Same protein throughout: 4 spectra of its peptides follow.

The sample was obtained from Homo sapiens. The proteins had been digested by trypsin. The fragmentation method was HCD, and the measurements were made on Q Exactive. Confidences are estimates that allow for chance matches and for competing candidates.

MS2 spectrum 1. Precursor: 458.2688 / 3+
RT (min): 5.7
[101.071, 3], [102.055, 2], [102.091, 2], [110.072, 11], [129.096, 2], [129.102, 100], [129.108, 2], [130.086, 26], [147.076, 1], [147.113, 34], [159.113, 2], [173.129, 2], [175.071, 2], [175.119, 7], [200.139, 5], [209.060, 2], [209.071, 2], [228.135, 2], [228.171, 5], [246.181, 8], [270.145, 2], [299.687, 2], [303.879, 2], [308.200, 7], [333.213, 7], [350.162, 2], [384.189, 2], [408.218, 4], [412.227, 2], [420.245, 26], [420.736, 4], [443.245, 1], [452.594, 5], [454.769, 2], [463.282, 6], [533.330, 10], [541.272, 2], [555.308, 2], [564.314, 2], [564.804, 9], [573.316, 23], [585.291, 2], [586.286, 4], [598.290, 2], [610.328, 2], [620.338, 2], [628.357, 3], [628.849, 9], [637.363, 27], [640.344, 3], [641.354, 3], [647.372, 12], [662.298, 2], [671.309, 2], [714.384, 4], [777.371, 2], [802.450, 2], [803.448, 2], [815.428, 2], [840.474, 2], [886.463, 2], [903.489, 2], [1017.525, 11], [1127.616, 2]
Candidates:
- VKKNQQNISSVK (confident, 99%)
Peak labels:
101.071 → immonium Q
129.102 → y1-18
130.086 → y1-17
147.076 → int(SS-28)
147.113 → y1
175.071 → int(SS)
200.139 → int(NI-28)
228.135 → int(NI)
228.171 → b2
246.181 → y2
299.687 → b5^2
333.213 → y3
412.227 → b7-17^2
420.245 → y4
420.736 → b7^2
443.245 → y8-18^2
452.594 → precursor-17^3
533.330 → y5
555.308 → b10-18^2
564.314 → b10^2
564.804 → y10-17^2
573.316 → y10^2
628.357 → y11-18^2
628.849 → y11-17^2
637.363 → y11^2
647.372 → y6
840.474 → b7
886.463 → y8-17
903.489 → y8
1017.525 → y9
1127.616 → b10

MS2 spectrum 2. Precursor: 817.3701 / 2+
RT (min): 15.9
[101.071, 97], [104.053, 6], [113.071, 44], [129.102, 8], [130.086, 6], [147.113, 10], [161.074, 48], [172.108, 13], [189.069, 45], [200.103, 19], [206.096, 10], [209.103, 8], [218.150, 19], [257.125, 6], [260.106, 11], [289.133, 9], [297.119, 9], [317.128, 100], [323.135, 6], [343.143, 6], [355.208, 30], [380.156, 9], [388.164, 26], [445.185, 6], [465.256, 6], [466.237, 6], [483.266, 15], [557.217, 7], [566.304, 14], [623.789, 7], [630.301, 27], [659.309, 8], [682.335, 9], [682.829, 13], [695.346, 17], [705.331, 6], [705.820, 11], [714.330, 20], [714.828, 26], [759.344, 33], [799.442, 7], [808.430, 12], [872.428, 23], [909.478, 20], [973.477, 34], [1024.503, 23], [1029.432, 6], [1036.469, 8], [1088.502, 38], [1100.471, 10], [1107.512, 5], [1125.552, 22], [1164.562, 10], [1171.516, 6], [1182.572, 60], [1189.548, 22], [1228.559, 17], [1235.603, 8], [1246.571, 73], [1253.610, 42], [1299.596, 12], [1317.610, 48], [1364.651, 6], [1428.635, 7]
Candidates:
- GMQAGTDTLEM[Oxidation]QHAK (confident, 99%)
Peak labels:
101.071 → immonium Q
104.053 → immonium M
129.102 → y1-18
130.086 → y1-17
147.113 → y1
161.074 → a2
172.108 → int(QA-28)
189.069 → b2
200.103 → int(QA)
209.103 → int(HA)
218.150 → y2
257.125 → int(QAG)
260.106 → int(MQ)
289.133 → a3
317.128 → b3
355.208 → y3
388.164 → b4
445.185 → b5
465.256 → y4-18
466.237 → y4-17
483.266 → y4
566.304 → y5-64
623.789 → y11^2
630.301 → y5
659.309 → y12^2
695.346 → y6-64
714.330 → y13-18^2
714.828 → y13-17^2
759.344 → y6
808.430 → y7-64
872.428 → y7
909.478 → y8-64
973.477 → y8
1024.503 → y9-64
1088.502 → y9
1125.552 → y10-64
1182.572 → y11-64
1189.548 → y10
1228.559 → y11-18
1246.571 → y11
1253.610 → y12-64
1299.596 → y12-18
1317.610 → y12
1428.635 → y13-17

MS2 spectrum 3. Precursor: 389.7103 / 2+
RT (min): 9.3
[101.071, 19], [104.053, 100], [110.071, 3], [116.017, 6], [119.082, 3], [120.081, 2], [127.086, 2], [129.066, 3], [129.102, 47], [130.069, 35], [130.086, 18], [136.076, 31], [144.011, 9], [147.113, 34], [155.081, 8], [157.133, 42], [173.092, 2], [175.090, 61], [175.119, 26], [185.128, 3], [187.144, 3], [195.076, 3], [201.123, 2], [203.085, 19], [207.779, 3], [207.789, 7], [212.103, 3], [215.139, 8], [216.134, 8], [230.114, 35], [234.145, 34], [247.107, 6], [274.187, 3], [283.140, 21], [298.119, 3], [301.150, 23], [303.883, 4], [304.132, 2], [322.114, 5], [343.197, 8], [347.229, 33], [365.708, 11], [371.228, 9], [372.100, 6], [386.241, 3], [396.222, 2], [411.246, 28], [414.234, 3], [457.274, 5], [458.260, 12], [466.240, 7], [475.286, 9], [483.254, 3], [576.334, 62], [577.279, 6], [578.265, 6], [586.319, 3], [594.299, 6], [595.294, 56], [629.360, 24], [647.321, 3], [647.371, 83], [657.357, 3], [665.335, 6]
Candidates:
- MATQISK (confident, 99%)
Peak labels:
101.071 → immonium Q
104.053 → immonium M
129.102 → y1-18
130.086 → y1-17
147.113 → y1
155.081 → int(AT-18)
173.092 → int(AT)
175.090 → a2
201.123 → int(IS)
203.085 → b2
212.103 → int(TQ-18)
216.134 → y2-18
230.114 → int(TQ)
234.145 → y2
283.140 → int(ATQ-18)
301.150 → int(ATQ)
304.132 → b3
343.197 → int(TQI)
347.229 → y3
414.234 → int(ATQI)
457.274 → y4-18
458.260 → y4-17
475.286 → y4
576.334 → y5
629.360 → y6-18
647.371 → y6

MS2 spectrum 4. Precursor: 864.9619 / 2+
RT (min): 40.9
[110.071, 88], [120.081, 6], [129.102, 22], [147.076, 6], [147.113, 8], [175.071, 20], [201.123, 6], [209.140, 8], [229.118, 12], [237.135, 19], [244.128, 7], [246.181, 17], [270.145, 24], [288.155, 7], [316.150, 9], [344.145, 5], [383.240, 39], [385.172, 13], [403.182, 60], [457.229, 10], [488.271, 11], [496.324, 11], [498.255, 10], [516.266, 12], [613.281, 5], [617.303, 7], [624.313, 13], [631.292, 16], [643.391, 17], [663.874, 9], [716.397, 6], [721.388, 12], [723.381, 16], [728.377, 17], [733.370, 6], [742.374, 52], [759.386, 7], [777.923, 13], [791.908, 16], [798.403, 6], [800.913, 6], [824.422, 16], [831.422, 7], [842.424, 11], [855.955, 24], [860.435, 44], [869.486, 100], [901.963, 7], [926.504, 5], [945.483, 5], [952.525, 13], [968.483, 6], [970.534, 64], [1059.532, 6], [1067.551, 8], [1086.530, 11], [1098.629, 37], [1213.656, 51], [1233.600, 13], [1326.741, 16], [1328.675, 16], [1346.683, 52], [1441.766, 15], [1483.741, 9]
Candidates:
- SSLDLDKTPEFLHVK (confident, 99%)
Peak labels:
110.071 → immonium H
120.081 → immonium F
129.102 → y1-18
147.076 → a2
147.113 → y1
175.071 → b2
201.123 → int(SL)
209.140 → int(HV-28)
229.118 → int(LD)
237.135 → int(HV)
244.128 → int(DK)
246.181 → y2
270.145 → b3-18
288.155 → b3
316.150 → int(SLD)
344.145 → int(DLD)
383.240 → y3
385.172 → b4-18
403.182 → b4
457.229 → int(LDLD)
488.271 → a5
496.324 → y4
498.255 → b5-18
516.266 → b5
613.281 → b6-18
617.303 → b11^2
624.313 → int(PEFLH)
631.292 → b6
643.391 → y5
663.874 → y11^2
721.388 → y12^2
723.381 → int(PEFLHV)
733.370 → b13-18^2
742.374 → b13^2
759.386 → b7
777.923 → y13^2
791.908 → b14^2
842.424 → b8-18
855.955 → precursor-18^2
860.435 → b8
869.486 → y7
952.525 → y8-18
970.534 → y8
1086.530 → b10
1098.629 → y9
1213.656 → y10
1233.600 → b11
1326.741 → y11
1328.675 → b12-18
1346.683 → b12
1441.766 → y12
1483.741 → b13

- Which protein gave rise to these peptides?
  Nebulette (NEBL, O76041).

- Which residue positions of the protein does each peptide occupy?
  MATQISK (184-190), SSLDLDKTPEFLHVK (387-401), GMQAGTDTLEMQHAK (461-475), VKKNQQNISSVK (614-625).

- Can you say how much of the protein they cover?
  49 of 1014 residues; coverage 5%.